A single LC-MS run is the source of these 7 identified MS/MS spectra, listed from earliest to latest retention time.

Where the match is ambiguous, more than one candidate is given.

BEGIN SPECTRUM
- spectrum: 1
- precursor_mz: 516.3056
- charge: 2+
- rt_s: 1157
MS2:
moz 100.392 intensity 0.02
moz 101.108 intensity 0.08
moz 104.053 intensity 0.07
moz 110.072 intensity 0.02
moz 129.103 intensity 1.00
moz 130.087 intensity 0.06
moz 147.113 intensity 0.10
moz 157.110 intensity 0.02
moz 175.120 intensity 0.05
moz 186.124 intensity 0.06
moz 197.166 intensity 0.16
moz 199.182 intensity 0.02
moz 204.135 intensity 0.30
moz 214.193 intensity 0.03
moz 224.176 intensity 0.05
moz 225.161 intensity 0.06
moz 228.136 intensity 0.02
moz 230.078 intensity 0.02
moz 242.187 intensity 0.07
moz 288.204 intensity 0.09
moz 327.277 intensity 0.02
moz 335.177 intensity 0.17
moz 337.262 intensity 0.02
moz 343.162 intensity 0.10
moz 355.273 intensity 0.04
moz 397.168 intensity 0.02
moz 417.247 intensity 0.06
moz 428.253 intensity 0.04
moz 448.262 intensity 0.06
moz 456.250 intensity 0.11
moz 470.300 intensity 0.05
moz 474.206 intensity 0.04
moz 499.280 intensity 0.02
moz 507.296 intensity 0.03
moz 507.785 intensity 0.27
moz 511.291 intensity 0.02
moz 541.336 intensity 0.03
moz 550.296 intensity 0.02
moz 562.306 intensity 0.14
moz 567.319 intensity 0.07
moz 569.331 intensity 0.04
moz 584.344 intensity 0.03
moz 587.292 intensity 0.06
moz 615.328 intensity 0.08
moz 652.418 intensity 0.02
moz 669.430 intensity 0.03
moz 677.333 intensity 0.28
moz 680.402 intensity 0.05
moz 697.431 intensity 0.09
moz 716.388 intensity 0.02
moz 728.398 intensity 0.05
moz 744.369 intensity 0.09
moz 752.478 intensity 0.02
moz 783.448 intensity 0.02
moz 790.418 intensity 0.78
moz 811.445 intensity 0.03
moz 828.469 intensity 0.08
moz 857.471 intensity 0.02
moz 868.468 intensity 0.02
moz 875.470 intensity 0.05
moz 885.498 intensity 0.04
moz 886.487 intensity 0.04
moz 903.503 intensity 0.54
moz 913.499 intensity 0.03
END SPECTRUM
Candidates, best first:
1. KLIDNLMGK (high)
Fragment ions:
- a1, 101.11
- M immonium, 104.05
- y1-H2O, 129.10
- y1-NH3, 130.09
- y1, 147.11
- y2-H2O, 186.12
- y2, 204.14
- a2, 214.19
- b2-H2O, 224.18
- b2-NH3, 225.16
- internal NL, 228.14
- internal DN, 230.08
- b2, 242.19
- a3, 327.28
- y3, 335.18
- b3-H2O, 337.26
- internal IDN, 343.16
- b3, 355.27
- y4, 448.26
- internal LIDN, 456.25
- b4, 470.30
- internal DNLM, 474.21
- p-H2O++, 507.30
- p-NH3++, 507.79
- y5, 562.31
- b5-NH3, 567.32
- b5, 584.34
- a6, 669.43
- y6, 677.33
- b6-NH3, 680.40
- b6, 697.43
- y7, 790.42
- b7-NH3, 811.45
- b7, 828.47
- b8-NH3, 868.47
- b8, 885.50
- y8, 903.50
Looks chimeric with: RFPVDELR/2 at m/z 516.29, with y1 175.12, y2 288.20, y3 417.25, b5 615.33, y6 728.40, b6 744.37, y7 875.47

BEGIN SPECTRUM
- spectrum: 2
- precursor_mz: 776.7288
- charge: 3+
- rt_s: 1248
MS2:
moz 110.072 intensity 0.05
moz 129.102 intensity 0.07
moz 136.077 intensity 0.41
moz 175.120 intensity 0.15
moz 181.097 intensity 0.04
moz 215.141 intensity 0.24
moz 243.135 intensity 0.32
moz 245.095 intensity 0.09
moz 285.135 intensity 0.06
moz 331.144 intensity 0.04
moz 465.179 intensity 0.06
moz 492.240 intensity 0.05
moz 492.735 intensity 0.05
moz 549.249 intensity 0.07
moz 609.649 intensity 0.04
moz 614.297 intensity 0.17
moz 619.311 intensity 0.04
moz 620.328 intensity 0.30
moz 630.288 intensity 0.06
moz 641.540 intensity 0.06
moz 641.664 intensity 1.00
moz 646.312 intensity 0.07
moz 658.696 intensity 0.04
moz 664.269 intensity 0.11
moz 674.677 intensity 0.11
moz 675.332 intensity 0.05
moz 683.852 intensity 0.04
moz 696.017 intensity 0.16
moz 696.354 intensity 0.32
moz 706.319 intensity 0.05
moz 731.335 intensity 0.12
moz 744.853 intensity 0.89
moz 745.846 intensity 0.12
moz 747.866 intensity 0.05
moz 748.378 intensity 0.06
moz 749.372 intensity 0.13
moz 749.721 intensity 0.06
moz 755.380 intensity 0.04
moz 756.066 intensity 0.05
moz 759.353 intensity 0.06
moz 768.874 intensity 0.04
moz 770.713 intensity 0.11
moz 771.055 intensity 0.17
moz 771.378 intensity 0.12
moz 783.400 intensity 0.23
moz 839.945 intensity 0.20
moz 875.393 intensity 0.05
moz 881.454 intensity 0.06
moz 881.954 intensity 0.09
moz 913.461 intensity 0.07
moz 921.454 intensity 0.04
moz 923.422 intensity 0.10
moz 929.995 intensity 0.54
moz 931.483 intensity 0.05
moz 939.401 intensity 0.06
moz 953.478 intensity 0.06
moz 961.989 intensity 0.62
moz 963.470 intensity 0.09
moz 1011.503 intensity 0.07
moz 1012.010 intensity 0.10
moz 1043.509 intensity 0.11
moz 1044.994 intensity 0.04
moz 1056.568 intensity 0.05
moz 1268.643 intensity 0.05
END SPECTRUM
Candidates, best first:
1. ELYPM[Oxidation]IAEKYETTPSRVER (fairly high)
Fragment ions:
- Y immonium, 136.08
- y1, 175.12
- a2, 215.14
- b2, 243.14
- y10++, 619.31
- y16+++, 641.66
- y17+++, 696.02
- y17+++ 13C, 696.35
- p-H2O+++, 770.71
- p-NH3+++, 771.06
- y13++, 783.40
- y14++, 839.95
- y15++, 913.46
- y16-NH3++, 953.48
- y16++, 961.99
- b16++, 963.47
- y17++, 1043.51

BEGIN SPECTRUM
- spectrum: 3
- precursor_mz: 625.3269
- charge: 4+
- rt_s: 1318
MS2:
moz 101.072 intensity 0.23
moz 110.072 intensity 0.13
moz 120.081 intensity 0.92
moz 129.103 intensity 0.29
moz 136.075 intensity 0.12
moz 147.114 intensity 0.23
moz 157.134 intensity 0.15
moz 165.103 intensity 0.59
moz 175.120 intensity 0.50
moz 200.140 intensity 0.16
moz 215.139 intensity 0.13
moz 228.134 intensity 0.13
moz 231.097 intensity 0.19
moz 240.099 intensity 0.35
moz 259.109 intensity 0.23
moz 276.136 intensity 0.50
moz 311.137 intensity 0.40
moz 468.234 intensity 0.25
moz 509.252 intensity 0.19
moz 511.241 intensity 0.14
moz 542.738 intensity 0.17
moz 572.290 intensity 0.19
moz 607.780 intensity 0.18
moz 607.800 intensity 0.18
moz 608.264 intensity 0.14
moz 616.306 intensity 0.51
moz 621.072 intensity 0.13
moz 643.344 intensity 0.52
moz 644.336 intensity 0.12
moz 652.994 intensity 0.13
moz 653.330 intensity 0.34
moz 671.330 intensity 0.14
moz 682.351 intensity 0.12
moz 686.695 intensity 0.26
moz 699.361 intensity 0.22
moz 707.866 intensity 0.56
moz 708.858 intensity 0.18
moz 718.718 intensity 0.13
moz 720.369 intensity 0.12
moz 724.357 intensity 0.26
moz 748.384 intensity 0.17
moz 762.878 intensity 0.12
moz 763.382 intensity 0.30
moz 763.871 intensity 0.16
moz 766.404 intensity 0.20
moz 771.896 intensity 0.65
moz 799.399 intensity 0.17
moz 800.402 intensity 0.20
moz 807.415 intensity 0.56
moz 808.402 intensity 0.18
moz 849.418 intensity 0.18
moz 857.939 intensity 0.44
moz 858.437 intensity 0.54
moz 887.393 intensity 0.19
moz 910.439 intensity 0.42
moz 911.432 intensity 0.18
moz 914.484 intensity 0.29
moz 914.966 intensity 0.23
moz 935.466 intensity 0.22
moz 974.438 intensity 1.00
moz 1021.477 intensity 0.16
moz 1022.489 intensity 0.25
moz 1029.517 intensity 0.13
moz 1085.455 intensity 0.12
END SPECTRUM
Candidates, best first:
1. QQALTELTAQEAQLENERNRR (fairly high)
Fragment ions:
- a1, 101.07
- y1, 175.12
- b2-NH3, 240.10
- b3-NH3, 311.14
- y14+++, 572.29
- p-NH3++++, 621.07
- y10++, 643.34
- y16+++, 652.99
- b6-H2O, 653.33
- b6, 671.33
- y17+++, 686.70
- y11-NH3++, 699.36
- y11++, 707.87
- y12-H2O++, 762.88
- y12-NH3++, 763.38
- b7-H2O, 766.40
- y12++, 771.90
- y13++, 807.42
- y14-NH3++, 849.42
- y14++, 857.94
- y14++ 13C, 858.44
- y15++, 914.48
- y17++, 1029.52

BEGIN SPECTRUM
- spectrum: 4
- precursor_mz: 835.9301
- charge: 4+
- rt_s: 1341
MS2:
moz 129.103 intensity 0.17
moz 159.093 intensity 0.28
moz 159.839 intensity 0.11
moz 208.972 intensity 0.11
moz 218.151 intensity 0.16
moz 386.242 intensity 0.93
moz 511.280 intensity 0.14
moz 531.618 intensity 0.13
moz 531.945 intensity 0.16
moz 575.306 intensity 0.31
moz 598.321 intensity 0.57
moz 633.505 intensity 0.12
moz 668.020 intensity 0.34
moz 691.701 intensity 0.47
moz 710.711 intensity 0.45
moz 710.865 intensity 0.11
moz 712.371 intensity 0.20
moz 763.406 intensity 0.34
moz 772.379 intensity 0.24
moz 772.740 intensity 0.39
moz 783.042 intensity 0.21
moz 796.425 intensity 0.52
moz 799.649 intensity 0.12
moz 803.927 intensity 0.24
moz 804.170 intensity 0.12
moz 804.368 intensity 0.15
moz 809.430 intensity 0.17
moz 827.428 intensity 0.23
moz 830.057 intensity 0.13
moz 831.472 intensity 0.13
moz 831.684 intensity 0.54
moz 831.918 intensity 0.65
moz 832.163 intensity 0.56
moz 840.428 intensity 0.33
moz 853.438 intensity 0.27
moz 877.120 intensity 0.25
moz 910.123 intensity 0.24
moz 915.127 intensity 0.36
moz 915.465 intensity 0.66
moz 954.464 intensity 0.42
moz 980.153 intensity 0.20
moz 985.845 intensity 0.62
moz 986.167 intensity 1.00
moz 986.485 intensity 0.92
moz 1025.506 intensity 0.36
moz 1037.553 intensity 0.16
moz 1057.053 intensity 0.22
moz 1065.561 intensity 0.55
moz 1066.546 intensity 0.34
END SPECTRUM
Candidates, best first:
1. EVRPDRLAPDGRTEPVAAAAGWANGANPDPAAK (fairly high)
Fragment ions:
- y1-H2O, 129.10
- W immonium, 159.09
- y2, 218.15
- y4, 386.24
- b14+++, 531.62
- b10++, 575.31
- y6, 598.32
- b19+++, 668.02
- b20+++, 691.70
- b21+++, 710.71
- y7, 712.37
- b22+++, 772.74
- b23+++, 796.43
- p-NH3++++, 831.68
- y9, 840.43
- b25+++, 853.44
- b26+++, 877.12
- b27+++, 915.13
- y28+++, 915.47
- y10, 954.46
- y30+++, 986.17
- y11, 1025.51
- b21-NH3++, 1057.05
- b21++, 1065.56

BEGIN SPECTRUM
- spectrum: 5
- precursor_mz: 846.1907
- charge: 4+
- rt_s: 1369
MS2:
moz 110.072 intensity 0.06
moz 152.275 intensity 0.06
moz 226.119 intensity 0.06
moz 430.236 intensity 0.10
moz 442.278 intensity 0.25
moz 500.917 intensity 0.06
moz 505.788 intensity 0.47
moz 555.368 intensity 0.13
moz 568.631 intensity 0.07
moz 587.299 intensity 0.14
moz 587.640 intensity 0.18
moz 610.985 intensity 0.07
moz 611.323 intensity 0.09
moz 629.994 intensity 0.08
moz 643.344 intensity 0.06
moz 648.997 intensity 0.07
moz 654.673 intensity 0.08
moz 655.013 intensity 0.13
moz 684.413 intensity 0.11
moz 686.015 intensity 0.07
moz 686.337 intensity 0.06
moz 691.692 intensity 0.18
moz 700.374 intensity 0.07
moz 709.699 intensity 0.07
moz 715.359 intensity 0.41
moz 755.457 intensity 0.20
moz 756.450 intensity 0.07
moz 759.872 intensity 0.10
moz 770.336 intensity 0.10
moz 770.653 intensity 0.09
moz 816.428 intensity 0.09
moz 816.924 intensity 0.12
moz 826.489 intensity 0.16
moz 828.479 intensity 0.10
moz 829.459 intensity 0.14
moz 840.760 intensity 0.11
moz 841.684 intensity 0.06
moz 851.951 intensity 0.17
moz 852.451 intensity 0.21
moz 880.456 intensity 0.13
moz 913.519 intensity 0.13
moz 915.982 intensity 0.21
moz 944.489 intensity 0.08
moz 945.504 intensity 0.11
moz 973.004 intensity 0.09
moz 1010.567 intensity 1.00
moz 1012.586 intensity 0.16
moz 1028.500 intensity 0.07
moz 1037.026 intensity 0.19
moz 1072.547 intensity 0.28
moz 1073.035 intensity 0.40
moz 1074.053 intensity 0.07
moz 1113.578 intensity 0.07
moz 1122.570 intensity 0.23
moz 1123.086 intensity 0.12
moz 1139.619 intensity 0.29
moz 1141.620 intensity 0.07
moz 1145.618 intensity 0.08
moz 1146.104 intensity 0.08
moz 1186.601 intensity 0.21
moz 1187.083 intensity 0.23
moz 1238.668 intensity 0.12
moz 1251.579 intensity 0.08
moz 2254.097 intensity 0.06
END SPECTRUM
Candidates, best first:
1. PQSFEKPAHGSGPPTLAGAGGQAVEPSAAELPVAR (fairly high)
Fragment ions:
- H immonium, 110.07
- b2, 226.12
- y4, 442.28
- y10++, 505.79
- y5, 555.37
- b18+++, 587.30
- b19+++, 610.99
- y12-NH3++, 611.32
- b20+++, 629.99
- b21+++, 649.00
- y6, 684.41
- b22+++, 691.69
- b23+++, 715.36
- y7, 755.46
- b15++, 759.87
- b16++, 816.43
- b16++ 13C, 816.92
- y8, 826.49
- p-H2O++++, 841.68
- b17++, 851.95
- b17++ 13C, 852.45
- b18++, 880.46
- y9, 913.52
- b19++, 915.98
- b20++, 944.49
- b21++, 973.00
- y10, 1010.57
- b22-NH3++, 1028.50
- b22++, 1037.03
- b23++, 1072.55
- b24-NH3++, 1113.58
- y11-NH3, 1122.57
- y11, 1139.62
- b25++, 1186.60
- y12, 1238.67

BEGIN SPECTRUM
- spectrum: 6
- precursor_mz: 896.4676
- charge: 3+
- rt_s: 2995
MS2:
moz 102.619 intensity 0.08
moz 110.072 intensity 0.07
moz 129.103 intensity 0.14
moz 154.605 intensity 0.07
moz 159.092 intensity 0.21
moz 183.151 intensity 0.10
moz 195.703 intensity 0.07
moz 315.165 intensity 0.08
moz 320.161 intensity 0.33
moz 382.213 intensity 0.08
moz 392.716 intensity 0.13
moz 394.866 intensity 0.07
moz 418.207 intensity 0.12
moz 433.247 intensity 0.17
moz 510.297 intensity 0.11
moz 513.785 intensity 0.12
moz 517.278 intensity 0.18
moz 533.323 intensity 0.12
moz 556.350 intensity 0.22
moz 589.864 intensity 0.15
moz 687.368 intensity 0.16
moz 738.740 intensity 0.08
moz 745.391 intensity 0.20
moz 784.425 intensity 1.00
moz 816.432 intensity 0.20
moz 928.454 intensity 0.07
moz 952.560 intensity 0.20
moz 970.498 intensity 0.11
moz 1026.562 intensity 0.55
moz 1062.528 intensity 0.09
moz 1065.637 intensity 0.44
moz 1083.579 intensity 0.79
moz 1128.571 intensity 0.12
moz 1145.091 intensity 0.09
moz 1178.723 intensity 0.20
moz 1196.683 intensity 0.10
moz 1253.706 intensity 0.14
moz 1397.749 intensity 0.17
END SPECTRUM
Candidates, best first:
1. GYVLMPVGQLLSEATGTWPPESNLK (fairly high)
Fragment ions:
- y1-H2O, 129.10
- W immonium, 159.09
- internal SNL, 315.17
- b3, 320.16
- internal PVGQ, 382.21
- y7++, 392.72
- b4, 433.25
- y6, 687.37
- y7, 784.43
- b9-NH3, 928.45
- y8, 970.50
- y10, 1128.57
Looks chimeric with: KISQVPELGIILGSGLGPLAEVVENR/3 at m/z 896.85, with y3 418.21, y4 517.28, b5 556.35, y9 1026.56, b10 1065.64, y10 1083.58, b11 1178.72, y14 1397.75

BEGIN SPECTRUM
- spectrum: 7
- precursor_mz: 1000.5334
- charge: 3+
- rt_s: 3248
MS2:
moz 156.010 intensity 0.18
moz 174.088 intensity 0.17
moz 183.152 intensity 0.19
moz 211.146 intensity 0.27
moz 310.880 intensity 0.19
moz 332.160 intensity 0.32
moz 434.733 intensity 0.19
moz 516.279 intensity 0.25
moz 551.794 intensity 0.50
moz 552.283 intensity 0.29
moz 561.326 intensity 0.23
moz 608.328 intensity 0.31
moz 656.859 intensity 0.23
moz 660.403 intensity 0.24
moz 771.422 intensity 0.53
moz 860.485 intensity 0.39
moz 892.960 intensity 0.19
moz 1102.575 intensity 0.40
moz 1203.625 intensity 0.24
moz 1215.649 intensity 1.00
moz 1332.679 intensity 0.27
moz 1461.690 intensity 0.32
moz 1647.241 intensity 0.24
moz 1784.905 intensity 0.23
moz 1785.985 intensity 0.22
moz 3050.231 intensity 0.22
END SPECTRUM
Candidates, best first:
1. PRQEFLPYALPLIEEDDIAEVVDSLK (fairly high)
Fragment ions:
- internal LP-CO, 183.15
- internal LP, 211.15
- internal PYA, 332.16
- b7++, 434.73
- b8++, 516.28
- b9++, 551.79
- y5, 561.33
- b10++, 608.33
- b11++, 656.86
- y6, 660.40
- b6, 771.42
- y8, 860.49
- y16++, 892.96
- b9, 1102.58
- y11, 1203.63
- b10, 1215.65
- y12, 1332.68
- y13, 1461.69
- y16, 1784.91

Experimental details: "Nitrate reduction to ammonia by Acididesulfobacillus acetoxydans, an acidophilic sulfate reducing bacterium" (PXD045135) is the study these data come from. Organism: Acididesulfobacillus acetoxydans. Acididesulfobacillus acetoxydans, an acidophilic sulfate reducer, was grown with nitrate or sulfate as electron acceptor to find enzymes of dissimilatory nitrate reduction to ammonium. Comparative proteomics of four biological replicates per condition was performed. Experimental condition: strain: DSM 29876; material: cells; medium: anoxic basal medium with glycerol and yeast extract; time: mid-exponential phase; treatment: nitrate as electron acceptor (20 mM nitrate). Protease used: trypsin. The mass spectrometer used was Orbitrap Exploris 480, with HCD as the fragmentation method.